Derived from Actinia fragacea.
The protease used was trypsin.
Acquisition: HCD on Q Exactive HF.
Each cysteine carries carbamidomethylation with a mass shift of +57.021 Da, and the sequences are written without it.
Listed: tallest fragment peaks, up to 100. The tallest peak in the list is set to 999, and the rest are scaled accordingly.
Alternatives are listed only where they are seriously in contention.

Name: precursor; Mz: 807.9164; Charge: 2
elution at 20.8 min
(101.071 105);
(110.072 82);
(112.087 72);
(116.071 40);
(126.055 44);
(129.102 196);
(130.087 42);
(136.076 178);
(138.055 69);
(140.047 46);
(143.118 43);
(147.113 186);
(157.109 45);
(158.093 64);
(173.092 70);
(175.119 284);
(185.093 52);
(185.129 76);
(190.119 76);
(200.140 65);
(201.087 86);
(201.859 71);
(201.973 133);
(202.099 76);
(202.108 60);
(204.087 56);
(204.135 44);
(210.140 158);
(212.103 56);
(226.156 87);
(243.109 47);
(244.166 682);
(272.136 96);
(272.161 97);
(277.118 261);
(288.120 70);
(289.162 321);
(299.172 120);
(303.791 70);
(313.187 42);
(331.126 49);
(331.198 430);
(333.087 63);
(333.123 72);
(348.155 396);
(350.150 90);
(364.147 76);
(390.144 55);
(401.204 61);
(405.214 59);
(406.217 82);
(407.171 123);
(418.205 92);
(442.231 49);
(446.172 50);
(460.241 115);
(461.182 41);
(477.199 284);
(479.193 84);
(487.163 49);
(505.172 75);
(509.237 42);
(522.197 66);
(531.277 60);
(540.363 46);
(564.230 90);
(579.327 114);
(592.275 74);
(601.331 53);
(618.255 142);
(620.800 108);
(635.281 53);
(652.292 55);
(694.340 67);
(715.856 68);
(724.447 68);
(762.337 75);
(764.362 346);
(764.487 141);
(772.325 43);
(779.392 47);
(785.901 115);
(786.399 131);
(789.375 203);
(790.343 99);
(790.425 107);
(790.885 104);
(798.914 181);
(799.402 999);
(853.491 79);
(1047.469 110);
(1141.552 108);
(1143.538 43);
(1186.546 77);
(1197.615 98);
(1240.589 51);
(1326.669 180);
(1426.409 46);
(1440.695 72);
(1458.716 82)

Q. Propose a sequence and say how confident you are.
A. RLANIGVENTEENR [99%]

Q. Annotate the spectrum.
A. 112.09 (R-NH3 immonium), 157.11 (y1-H2O+), 158.09 (y1-NH3+), 175.12 (y1+), 272.14 (y2-NH3+), 289.16 (y2+), 299.17 (int. LAN), 418.21 (y3+), 724.45 (b7+), 762.34 (y6+), 798.91 (p-H2O++), 799.40 (p-NH3++), 853.49 (b8+), 1047.47 (y9+), 1143.54 (y10-NH3+), 1197.62 (b11+), 1326.67 (b12+), 1440.70 (b13+), 1458.72 (y13+)

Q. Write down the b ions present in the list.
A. b7, b8, b11, b12 and b13.

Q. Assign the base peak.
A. At m/z 799.402 the ion is p-NH3++, which denotes the whole peptide after loss of ammonia.

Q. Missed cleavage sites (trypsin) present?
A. missed=1; after R1.